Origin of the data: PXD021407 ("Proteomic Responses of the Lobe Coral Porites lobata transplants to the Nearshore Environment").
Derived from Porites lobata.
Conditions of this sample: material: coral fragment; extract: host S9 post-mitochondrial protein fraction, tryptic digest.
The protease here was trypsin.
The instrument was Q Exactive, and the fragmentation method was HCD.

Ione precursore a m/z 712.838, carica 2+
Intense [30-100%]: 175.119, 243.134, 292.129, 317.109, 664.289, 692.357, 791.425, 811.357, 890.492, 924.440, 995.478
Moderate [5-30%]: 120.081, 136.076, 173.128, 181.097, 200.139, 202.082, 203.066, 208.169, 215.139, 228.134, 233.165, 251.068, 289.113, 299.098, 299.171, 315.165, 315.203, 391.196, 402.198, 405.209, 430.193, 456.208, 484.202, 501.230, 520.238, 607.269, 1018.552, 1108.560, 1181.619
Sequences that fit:
1. DSNLALFGSDTER - very high
Modified residues: none | Calculated mass: 1423.6579 Da | Intensity explained: 69% | Cleavages seen: 10 of 12 | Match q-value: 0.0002 | From protein: Gelsolin-like domain-containing protein (PLOB_00018962, A0ABN8RCN5) | Location: 14-26 | Protein's organism: Porites lobata | Precursor neutral mass: 1423.661 Da | Order not fixed by the main ion series: D1-S2, T11-E12
Peak identities: imm F 120.08, y(1) 175.12, int. NL-28 200.14, int. SN 202.08, b(2) 203.07, int. NL 228.13, a(3) 289.11, int. FGS 292.13, b(3)-18 299.10, int. NLA 299.17, int. SNL 315.17, b(3) 317.11, a(4) 402.20, y(3) 405.21, b(4) 430.19, b(5)-17 484.20, b(5) 501.23, y(4) 520.24, y(5) 607.27, y(6) 664.29, y(7) 811.36, y(8) 924.44, y(9) 995.48, y(10) 1108.56